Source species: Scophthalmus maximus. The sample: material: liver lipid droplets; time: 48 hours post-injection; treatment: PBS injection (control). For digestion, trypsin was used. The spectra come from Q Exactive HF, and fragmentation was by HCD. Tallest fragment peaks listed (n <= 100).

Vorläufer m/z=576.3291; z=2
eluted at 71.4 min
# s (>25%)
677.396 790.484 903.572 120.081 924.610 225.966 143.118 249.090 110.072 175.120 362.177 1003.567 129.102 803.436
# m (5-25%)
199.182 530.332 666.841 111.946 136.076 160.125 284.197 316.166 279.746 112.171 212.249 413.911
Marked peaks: 175.120 (y1 +R), 530.332 (y4 +EIL), 677.396 (y5 +F), 790.484 (y6 +L), 903.572 (y7 +L), 249.090 (b2 +M[Oxidation]T), 362.177 (b3 +L), 120.081 (Imm-F)
First choice: M[Oxidation]TLLFEILR, probability 99%
Precursor mass error: +1.4 ppm; Backbone bonds with an ion: 5 of 8; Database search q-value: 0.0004; Neutral mass: 1150.644 Da; Order not shown by the fragments: M1-T2, E6-L8